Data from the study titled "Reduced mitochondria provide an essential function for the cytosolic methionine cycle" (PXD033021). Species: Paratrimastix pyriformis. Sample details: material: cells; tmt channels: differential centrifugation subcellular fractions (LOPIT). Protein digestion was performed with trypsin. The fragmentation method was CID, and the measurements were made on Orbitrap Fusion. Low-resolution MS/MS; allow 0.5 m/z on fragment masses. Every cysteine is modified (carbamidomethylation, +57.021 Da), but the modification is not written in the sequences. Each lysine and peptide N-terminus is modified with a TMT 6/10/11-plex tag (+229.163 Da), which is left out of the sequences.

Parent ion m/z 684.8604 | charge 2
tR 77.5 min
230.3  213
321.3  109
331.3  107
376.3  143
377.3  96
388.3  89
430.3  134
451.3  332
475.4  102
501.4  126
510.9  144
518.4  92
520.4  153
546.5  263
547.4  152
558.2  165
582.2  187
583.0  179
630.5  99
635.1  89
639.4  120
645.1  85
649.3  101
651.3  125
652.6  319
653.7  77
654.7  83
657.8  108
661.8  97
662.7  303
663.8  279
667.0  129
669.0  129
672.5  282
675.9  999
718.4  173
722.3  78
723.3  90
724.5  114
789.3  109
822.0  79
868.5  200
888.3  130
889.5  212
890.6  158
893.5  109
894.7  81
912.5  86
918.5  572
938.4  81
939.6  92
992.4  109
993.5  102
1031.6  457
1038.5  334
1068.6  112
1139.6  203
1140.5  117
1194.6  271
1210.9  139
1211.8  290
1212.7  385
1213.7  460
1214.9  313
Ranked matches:
  TGLGCAELYR (0.99)
Matched intensity: 34%
Bonds covered: 9 of 9
From protein: RRM domain-containing protein (PAPYR_745, A0ABQ8UUD0)
Observed mass: 1367.706 Da
Residues whose order the peaks leave open: none
Ion assignments:
m/z 331.3: b1
m/z 388.3: b2
m/z 451.3: y3
m/z 501.4: b3
m/z 558.2: b4
m/z 651.3: y5
m/z 675.9: precursor-H2O(2+)
m/z 718.4: b5
m/z 789.3: b6
m/z 868.5: y7
m/z 918.5: b7
m/z 1031.6: b8
m/z 1038.5: y9
m/z 1194.6: b9